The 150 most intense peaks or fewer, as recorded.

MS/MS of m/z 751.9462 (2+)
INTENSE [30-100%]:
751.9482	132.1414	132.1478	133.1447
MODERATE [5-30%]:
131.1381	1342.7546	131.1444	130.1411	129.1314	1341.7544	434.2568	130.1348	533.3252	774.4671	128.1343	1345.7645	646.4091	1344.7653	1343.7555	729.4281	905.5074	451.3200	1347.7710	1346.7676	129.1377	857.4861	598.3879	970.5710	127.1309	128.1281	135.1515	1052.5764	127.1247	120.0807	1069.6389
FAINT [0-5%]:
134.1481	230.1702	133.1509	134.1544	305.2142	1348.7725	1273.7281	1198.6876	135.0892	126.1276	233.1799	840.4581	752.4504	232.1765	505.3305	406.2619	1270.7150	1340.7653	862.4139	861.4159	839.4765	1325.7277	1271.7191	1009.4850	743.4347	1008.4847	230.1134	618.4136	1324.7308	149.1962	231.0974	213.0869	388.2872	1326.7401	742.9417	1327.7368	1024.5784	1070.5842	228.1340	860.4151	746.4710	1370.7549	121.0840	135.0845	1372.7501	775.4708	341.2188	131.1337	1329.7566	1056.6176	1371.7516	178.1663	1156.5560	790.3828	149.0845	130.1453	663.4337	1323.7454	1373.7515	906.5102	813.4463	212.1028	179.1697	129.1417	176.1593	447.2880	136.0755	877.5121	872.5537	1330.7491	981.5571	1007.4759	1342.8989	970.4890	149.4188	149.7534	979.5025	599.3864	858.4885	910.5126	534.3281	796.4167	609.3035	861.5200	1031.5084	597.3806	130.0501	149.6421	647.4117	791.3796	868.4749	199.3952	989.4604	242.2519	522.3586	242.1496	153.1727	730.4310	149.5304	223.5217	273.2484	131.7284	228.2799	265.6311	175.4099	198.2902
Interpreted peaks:
120.0807 → imm(F)
121.0840 → imm(F) isotope
126.1276 → reporter
127.1247 → reporter
127.1309 → reporter
128.1281 → reporter
128.1343 → reporter
129.1314 → reporter
129.1377 → reporter
129.1417 → reporter
130.1348 → reporter
130.1411 → reporter
130.1453 → reporter
131.1337 → reporter
131.1381 → reporter
131.1444 → reporter
132.1414 → reporter
132.1478 → reporter
133.1447 → reporter
133.1509 → reporter
134.1481 → reporter
134.1544 → reporter
135.1515 → reporter
242.1496 → int IQ
305.2142 → cleaved tag
341.2188 → int VIQ
406.2619 → a1
434.2568 → b1
451.3200 → y1
505.3305 → a2
533.3252 → b2
534.3281 → b2 isotope
598.3879 → y2
599.3864 → y2 isotope
618.4136 → a3
646.4091 → b3
647.4117 → b3 isotope
729.4281 → y3
730.4310 → y3 isotope
742.9417 → prec-H2O^2
743.4347 → prec-NH3^2
746.4710 → a4
751.9482 → prec^2
752.4504 → prec^2 isotope
774.4671 → b4
775.4708 → b4 isotope
839.4765 → y4-H2O
840.4581 → y4-NH3
857.4861 → y4
858.4885 → y4 isotope
877.5121 → a5
905.5074 → b5
906.5102 → b5 isotope
970.5710 → y5
1024.5784 → a6
1052.5764 → b6
1069.6389 → y6
Proposed sequence: (+304.21)-EVIQMFK(+304.21) [0.99]
Calculated monoisotopic mass: 1501.8824 Da
Mass error: -3.0 ppm
Bonds covered: 6 of 6
Residues the ladder does not order: none

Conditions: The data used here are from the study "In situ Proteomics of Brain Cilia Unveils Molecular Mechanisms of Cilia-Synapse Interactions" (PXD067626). The biological material was derived from Mus musculus. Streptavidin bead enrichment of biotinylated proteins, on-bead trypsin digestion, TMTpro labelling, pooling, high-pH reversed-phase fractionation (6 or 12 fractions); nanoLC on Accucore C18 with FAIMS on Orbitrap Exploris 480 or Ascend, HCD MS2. Experimental condition: extract: streptavidin-enriched biotinylated proteins; fraction: fraction 9. The proteins were cleaved with trypsin. Method used for fragmentation: HCD.